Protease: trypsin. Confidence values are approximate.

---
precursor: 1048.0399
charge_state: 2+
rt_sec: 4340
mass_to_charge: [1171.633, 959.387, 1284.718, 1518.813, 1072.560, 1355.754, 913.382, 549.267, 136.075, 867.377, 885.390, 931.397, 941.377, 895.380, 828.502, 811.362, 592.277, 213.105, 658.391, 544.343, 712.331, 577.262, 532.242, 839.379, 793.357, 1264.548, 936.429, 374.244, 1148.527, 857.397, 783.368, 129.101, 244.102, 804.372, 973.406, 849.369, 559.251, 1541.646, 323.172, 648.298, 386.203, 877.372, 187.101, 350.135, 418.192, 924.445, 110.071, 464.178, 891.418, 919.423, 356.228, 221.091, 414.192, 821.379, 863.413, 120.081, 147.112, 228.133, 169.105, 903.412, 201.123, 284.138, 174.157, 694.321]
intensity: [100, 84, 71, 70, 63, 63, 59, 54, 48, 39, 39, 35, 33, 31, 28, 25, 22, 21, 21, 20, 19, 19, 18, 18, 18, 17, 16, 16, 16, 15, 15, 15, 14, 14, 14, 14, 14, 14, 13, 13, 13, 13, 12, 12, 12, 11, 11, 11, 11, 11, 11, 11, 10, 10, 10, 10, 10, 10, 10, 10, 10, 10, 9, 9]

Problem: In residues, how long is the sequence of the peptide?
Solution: 20 residues.

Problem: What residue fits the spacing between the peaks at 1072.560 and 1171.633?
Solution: The step is 99.073; valine (V) has residue mass 99.068 and matches it.

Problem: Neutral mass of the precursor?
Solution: (m/z − 1.00728) × 2 = 2094.065 Da.

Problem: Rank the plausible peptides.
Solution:
1. YGEGGIYAIVDEGLNGIQVK (confidence 0.99)

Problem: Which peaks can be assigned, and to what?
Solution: y1 147.11, y3 374.24, y5 544.34, y6 658.39, y8 828.50, y10 1072.56, y11 1171.63, y12 1284.72, y13 1355.75, y14 1518.81, b2 221.09, b3 350.14, b5 464.18, b6 577.26, b8 811.36, b9 924.45, y1-H2O 129.10, y3-H2O 356.23, b6-H2O 559.25, b8-H2O 793.36, a6 549.27, a8 783.37, internal-LN 228.13, imm. Y 136.08

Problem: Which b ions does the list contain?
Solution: b2, b3, b5, b6, b8 and b9.